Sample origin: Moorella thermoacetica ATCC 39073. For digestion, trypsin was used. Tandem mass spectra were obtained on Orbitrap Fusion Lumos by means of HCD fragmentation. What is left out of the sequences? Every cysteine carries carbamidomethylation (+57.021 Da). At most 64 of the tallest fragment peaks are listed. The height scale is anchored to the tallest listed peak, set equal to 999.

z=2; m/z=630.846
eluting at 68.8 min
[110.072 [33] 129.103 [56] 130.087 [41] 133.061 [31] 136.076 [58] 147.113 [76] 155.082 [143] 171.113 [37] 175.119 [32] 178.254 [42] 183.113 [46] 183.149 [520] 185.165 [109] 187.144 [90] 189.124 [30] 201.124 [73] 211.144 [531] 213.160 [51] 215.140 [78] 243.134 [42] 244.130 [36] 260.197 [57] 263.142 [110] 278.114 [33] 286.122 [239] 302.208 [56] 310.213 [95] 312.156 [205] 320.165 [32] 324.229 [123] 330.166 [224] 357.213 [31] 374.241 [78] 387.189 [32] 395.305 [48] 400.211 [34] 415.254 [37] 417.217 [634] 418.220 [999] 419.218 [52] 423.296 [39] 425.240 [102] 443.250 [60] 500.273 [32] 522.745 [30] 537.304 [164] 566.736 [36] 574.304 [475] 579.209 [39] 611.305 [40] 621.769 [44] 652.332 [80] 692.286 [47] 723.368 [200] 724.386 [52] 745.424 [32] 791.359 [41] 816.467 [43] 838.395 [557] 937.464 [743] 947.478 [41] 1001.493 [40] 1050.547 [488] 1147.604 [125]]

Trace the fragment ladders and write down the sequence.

The precursor's neutral mass is 1259.677 Da, given m/z 630.846 and charge 2+.

The y series goes from the C-terminus, and its starting value is water plus a proton (19.018):
y1 147.113: +128.095 = K
y2 260.197: +113.084 = L/I
y3 374.241: +114.044 = N
y4 537.304: +163.063 = Y
y5 652.332: +115.028 = D
y6 723.368: +71.036 = A
y7 838.395: +115.027 = D
y8 937.464: +99.069 = V
y9 1050.547: +113.083 = L/I
y10 1147.604: +97.057 = P
Final y -> MH+: 113.08 = L/I

b ions, from the N-terminus, starting at a proton (1.007):
b2 211.144: +210.137 = a gap consistent with L/I + P
b3 324.229: +113.085 = L/I
b4 423.296: +99.067 = V
b 724.386: +301.090 = a gap consistent with D + W
b 1001.493: +277.107 = a gap consistent with N + Y
MH+ minus water minus the last b ion: 241.18 = a gap consistent with K + L/I

The matched peptide reads LPLVDADYNLK and has a calculated mass of 1259.676 Da. These steps cannot tell L from I.

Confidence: almost certain
Peak labels:
147.113  y1
260.197  y2
374.241  y3
537.304  y4
652.332  y5
723.368  y6
838.395  y7
937.464  y8
1050.547  y9
1147.604  y10
574.304  y10++
211.144  b2
324.229  b3
423.296  b4
724.386  b7
1001.493  b9
129.103  y1-H2O
130.087  y1-NH3
357.213  y3-NH3
183.149  a2
395.305  a4
185.165  LV-CO internal
213.160  LV internal
278.114  YN internal
310.213  PLV internal
425.240  PLVD internal
611.305  PLVDAD internal
136.076  Imm-Y